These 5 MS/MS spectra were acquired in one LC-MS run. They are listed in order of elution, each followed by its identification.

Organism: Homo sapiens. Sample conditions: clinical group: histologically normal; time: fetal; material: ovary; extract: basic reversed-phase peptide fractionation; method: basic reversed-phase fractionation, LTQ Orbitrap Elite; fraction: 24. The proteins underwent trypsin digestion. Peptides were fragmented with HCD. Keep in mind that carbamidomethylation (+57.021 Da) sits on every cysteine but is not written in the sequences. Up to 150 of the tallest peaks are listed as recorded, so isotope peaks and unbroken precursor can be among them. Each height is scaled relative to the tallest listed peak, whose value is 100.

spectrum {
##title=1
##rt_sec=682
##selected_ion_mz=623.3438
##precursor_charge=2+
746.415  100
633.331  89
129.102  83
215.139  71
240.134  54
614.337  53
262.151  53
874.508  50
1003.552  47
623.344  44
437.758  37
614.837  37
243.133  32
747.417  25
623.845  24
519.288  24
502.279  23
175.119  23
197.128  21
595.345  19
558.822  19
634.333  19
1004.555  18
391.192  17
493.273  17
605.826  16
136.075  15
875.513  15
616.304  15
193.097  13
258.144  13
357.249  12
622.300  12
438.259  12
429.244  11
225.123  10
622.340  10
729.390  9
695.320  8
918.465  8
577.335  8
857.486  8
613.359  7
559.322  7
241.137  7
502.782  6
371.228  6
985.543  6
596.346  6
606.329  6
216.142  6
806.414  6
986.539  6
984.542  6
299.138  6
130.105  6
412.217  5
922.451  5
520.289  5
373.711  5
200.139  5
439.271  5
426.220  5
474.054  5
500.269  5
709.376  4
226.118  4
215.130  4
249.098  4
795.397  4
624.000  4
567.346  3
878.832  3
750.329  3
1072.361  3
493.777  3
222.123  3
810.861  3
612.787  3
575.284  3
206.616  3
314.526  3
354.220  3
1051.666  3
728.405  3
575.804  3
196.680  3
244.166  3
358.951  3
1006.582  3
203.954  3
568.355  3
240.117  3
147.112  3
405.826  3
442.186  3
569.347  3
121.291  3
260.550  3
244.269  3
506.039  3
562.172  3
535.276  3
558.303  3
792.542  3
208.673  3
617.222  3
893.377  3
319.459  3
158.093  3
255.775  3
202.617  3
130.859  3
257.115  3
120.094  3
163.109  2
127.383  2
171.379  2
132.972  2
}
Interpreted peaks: y(1)-NH3 (158.093), y(1) (175.119), a(2) (215.139), a(2) iso1 (216.142), b(2)-H2O (225.123), internal-EK-H2O (240.134), internal-EK-H2O iso1 (241.137), b(2) (243.133), internal-EK (258.144), y(2) (262.151), internal-LEK (371.228), y(6)^2 (373.711), y(3) (391.192), y(7)-NH3^2 (429.244), y(7)^2 (437.758), y(7)^2 iso1 (438.259), y(8)-H2O^2 (493.273), y(8)-H2O^2 iso1 (493.777), b(4) (500.269), y(8)^2 (502.279), y(8)^2 iso1 (502.782), y(4) (519.288), y(4) iso1 (520.289), y(9)^2 (558.822), y(9)^2 iso1 (559.322), b(5)-H2O (595.345), b(5)-H2O iso1 (596.346), b(5) (613.359), precursor-H2O^2 (614.337), precursor-H2O^2 iso1 (614.837), y(5)-NH3 (616.304), precursor^2 (623.344), precursor^2 iso1 (623.845), y(5) (633.331), y(5) iso1 (634.333), y(6)-H2O (728.405), y(6)-NH3 (729.390), y(6) (746.415), y(6) iso1 (747.417), y(7)-NH3 (857.486), y(7) (874.508), y(7) iso1 (875.513), b(8) (984.542), y(8)-H2O (985.543), y(8)-H2O iso1 (986.539), y(8) (1003.552), y(8) iso1 (1004.555)
Peptide: ELEKLNKESR
P(correct): 99%
Modified residues: none | Formula: C52H92N16O19 | Bond coverage: 9 of 9 | From protein: DNA repair protein RAD50 (RAD50, Q92878)

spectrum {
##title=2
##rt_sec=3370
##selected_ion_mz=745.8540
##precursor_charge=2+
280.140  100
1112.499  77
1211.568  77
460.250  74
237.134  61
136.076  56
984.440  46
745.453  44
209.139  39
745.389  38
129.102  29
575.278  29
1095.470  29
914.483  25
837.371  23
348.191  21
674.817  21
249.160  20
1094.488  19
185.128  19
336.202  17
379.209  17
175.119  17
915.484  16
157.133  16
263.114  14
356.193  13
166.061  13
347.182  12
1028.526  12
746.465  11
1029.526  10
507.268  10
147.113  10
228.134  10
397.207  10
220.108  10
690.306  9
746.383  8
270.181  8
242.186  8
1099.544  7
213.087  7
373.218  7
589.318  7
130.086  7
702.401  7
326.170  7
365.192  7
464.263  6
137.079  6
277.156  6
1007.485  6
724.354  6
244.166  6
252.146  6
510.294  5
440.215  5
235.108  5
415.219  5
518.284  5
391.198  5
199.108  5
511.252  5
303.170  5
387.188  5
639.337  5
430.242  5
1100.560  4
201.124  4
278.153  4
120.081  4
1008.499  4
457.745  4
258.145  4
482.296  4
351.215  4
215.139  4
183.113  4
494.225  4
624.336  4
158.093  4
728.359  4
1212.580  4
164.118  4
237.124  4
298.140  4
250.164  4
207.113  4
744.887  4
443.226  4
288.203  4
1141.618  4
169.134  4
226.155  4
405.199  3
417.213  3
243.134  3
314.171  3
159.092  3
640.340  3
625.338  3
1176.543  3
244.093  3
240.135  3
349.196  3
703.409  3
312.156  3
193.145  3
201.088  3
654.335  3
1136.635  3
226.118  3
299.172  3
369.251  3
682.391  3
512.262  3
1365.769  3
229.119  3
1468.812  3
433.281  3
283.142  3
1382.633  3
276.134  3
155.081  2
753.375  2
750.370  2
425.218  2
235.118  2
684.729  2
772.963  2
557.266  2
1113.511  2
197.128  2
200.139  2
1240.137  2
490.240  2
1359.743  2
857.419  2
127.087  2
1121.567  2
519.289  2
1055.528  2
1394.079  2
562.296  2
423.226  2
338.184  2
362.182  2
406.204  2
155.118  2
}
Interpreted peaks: imm(F) (120.081), y(1)-NH3 (158.093), y(1) (175.119), internal-PT (199.108), internal-VQ-CO (200.139), internal-HV-CO (209.139), internal-VQ (228.134), internal-HV (237.134), a(2) (252.146), internal-QF (276.134), b(2) (280.140), a(3) (351.215), y(3)-NH3 (356.193), internal-HVQ (365.192), y(3) (373.218), b(3) (379.209), y(4)-NH3 (443.226), y(4) (460.250), b(4)-NH3 (490.240), b(4) (507.268), internal-HVQF (512.262), y(5)-H2O (557.266), y(5) (575.278), b(5) (654.335), y(11)^2 (674.817), y(6) (690.306), y(7) (837.371), y(8) (984.440), y(9)-H2O (1094.488), y(9)-NH3 (1095.470), y(9) (1112.499), y(9) iso1 (1113.511), y(10) (1211.568), y(10) iso1 (1212.580)
Peptide: (+43.01)-VHVQFFDDSPTR
P(correct): 99%
Modified residues: carbamylation on the N-terminus | Formula: C66H95N19O21 | Bond coverage: 10 of 11 | From protein: DNA mismatch repair protein Msh6 (MSH6, P52701)

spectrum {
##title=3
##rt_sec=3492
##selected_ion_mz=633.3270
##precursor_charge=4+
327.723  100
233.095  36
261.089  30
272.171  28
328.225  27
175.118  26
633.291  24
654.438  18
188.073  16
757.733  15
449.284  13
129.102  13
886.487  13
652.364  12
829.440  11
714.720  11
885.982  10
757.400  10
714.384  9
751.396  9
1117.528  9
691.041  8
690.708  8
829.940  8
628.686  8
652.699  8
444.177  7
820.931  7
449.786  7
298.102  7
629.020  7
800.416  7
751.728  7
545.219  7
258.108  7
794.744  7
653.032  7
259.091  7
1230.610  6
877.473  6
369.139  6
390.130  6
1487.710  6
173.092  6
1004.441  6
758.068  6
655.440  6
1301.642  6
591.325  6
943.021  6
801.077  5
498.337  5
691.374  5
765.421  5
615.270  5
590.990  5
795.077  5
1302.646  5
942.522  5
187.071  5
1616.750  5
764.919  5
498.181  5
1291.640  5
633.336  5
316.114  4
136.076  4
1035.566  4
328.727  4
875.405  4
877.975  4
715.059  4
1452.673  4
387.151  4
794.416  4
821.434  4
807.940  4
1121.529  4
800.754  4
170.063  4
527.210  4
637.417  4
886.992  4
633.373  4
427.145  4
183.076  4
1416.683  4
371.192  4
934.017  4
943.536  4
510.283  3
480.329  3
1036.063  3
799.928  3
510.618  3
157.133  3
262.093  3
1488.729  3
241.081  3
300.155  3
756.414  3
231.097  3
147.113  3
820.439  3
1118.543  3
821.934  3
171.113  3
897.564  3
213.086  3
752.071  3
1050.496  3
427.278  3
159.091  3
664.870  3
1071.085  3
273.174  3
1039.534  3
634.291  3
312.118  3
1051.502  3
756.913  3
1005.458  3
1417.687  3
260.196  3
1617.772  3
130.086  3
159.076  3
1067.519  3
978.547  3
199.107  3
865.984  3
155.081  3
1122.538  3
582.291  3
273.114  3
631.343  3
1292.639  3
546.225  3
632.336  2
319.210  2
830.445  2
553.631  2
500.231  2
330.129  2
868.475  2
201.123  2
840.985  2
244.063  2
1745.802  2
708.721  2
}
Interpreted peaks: internal-AD-CO (159.076), y(1) (175.118), internal-AD (187.071), internal-SL (201.123), internal-DP (213.086), internal-EE-CO (231.097), a(2) (233.095), internal-EE-H2O (241.081), internal-ADA (258.108), internal-EE (259.091), b(2) (261.089), b(2) iso1 (262.093), internal-EAD-H2O (298.102), internal-DAL (300.155), internal-EEA-H2O (312.118), internal-EAD (316.114), y(5)-NH3^2 (319.210), y(5)^2 (327.723), y(5)^2 iso1 (328.225), y(5)^2 iso2 (328.727), internal-EEA (330.129), internal-ADAL (371.192), internal-EADA (387.151), b(3) (390.130), y(3)-NH3 (427.278), y(7)^2 (449.284), y(7)^2 iso1 (449.786), internal-PILR (480.329), y(12)^3 (510.283), y(12)^3 iso1 (510.618), y(14)^3 (590.990), y(14)^3 iso1 (591.325), y(15)^3 (628.686), y(15)^3 iso1 (629.020), y(5)-NH3 (637.417), y(16)^3 (652.364), y(16)^3 iso1 (652.699), y(16)^3 iso2 (653.032), y(5) (654.438), y(5) iso1 (655.440), y(17)^3 (690.708), y(17)^3 iso1 (691.041), y(17)^3 iso2 (691.374), y(18)^3 (714.384), y(18)^3 iso1 (714.720), y(18)^3 iso2 (715.059), y(12)-NH3^2 (756.414), y(12)-NH3^2 iso1 (756.913), y(19)^3 (757.400), y(19)^3 iso1 (757.733), y(19)^3 iso2 (758.068), y(12)^2 (764.919), y(12)^2 iso1 (765.421), y(20)^3 (800.416), y(20)^3 iso1 (800.754), y(13)-H2O^2 (820.439), y(13)-NH3^2 (820.931), y(13)-NH3^2 iso1 (821.434), y(13)-NH3^2 iso2 (821.934), y(13)^2 (829.440), y(13)^2 iso1 (829.940), y(13)^2 iso2 (830.445), y(14)-NH3^2 (877.473), y(14)-NH3^2 iso1 (877.975), y(14)^2 (885.982), y(14)^2 iso1 (886.487), y(14)^2 iso2 (886.992), y(7) (897.564), y(15)-NH3^2 (934.017), y(15)^2 (942.522), y(15)^2 iso1 (943.021), y(17)^2 (1035.566), y(17)^2 iso1 (1036.063)
Peptide: MEEADALIESLCRDKDPILRR
P(correct): 99%
Modified residues: only the fixed ones | Formula: C105H180N32O36S2 | Bond coverage: 12 of 20 | From protein: 26S proteasome non-ATPase regulatory subunit 1 (PSMD1, Q99460)

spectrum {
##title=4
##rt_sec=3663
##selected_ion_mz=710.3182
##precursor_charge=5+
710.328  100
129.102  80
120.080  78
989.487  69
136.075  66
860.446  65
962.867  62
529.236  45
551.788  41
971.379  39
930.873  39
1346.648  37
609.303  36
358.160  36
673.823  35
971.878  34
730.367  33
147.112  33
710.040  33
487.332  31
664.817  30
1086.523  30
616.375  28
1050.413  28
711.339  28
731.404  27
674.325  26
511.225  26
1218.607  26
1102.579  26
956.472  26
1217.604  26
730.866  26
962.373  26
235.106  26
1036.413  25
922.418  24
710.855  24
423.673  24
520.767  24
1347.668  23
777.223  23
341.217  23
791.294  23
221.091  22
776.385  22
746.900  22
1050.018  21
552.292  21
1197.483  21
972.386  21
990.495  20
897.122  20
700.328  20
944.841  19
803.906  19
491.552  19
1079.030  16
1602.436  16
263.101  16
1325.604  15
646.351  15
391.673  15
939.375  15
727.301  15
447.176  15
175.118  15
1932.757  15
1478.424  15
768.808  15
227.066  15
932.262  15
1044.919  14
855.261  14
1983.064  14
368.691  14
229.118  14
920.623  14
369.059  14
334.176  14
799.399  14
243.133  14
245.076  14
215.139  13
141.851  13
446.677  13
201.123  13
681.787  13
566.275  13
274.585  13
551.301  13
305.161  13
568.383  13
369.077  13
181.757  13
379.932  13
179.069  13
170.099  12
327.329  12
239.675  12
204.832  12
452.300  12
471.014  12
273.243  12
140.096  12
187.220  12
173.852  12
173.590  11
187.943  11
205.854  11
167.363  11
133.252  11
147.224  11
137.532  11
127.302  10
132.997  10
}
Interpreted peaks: imm(F) (120.080), y(1)-H2O (129.102), imm(Y) (136.075), y(1) (147.112), internal-DL-CO (201.123), internal-LE-CO (215.139), internal-DE-H2O (227.066), internal-DL (229.118), internal-DF-CO (235.106), internal-LE (243.133), internal-DE (245.076), internal-DF (263.101), internal-LED (358.160), b(7)^2 (446.677), b(7)^2 iso1 (447.176), y(4) (487.332), b(4)-H2O (511.225), b(4) (529.236), y(9)^2 (551.788), y(9)^2 iso1 (552.292), y(10)^2 (609.303), y(5) (616.375), y(11)-H2O^2 (664.817), y(11)^2 (673.823), y(11)^2 iso1 (674.325), b(6)-CH4SO (727.301), y(12)^2 (730.367), y(12)^2 iso1 (730.866), y(6) (731.404), b(6) (791.294), y(13)^2 (803.906), y(7) (860.446), b(15)-H2O^2 (962.373), b(15)-NH3^2 (962.867), b(15)^2 (971.379), b(15)^2 iso1 (971.878), b(15)^2 iso2 (972.386), y(8) (989.487), y(8) iso1 (990.495), b(16)-NH3^2 (1036.413), b(16)^2 (1044.919), y(9) (1102.579), y(10) (1217.604), y(10) iso1 (1218.607), y(11) (1346.648)
Peptide: ERENM(+15.99)DTDDERQYQDFLEDLEEDEAIRK
P(correct): 90%
Modified residues: oxidation on M5 | Formula: C145H223N41O61S | Bond coverage: 14 of 27 | From protein: 60S ribosomal export protein NMD3 (NMD3, Q96D46)

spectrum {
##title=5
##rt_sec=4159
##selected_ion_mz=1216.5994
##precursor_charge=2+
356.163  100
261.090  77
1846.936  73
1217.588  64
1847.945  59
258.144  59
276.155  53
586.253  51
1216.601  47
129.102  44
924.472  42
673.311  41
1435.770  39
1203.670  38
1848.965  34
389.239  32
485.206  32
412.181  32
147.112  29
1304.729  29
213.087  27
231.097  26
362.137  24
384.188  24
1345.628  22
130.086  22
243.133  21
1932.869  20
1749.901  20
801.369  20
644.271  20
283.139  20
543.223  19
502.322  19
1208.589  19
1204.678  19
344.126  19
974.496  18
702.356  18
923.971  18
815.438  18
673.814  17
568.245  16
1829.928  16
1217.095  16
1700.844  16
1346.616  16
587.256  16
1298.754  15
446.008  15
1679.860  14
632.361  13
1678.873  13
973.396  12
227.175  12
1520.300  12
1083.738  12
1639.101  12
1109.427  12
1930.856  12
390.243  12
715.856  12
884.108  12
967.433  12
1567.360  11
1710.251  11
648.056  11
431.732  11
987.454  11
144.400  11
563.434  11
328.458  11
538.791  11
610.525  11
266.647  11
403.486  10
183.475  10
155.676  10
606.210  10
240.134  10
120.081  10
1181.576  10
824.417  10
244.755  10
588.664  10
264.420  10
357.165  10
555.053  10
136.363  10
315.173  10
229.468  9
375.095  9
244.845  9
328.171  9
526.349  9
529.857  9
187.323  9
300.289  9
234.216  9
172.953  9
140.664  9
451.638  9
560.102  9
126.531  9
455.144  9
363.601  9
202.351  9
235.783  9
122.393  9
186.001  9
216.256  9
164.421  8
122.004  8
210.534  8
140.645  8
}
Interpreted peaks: imm(F) (120.081), y(1)-H2O (129.102), y(1)-NH3 (130.086), y(1) (147.112), y(2)-H2O (258.144), y(2) (276.155), internal-PAN (283.139), a(3) (328.171), internal-MET-H2O (344.126), b(3) (356.163), b(3) iso1 (357.165), internal-MET (362.137), internal-TPAN (384.188), y(3) (389.239), y(3) iso1 (390.243), internal-PANE (412.181), b(4) (485.206), y(4) (502.322), internal-PANEM (543.223), b(5)-H2O (568.245), b(5) (586.253), b(5) iso1 (587.256), internal-PANEMT (644.271), internal-PTRFAE (702.356), y(16)^2 (923.971), y(17)^2 (974.496), y(10) (1203.670), y(10) iso1 (1204.678), precursor^2 (1216.601), precursor^2 iso1 (1217.095), y(11) (1304.729), y(12) (1435.770), y(16) (1846.936), y(16) iso1 (1847.945), b(17) (1930.856)
Peptide: (-17.03)-QLMETPANEMTPTRFAEIIEK
P(correct): 99%
Modified residues: cyclisation to pyroglutamate on the N-terminus | Formula: C106H170N26O35S2 | Bond coverage: 10 of 20 | From protein: Cytosol aminopeptidase (LAP3, P28838)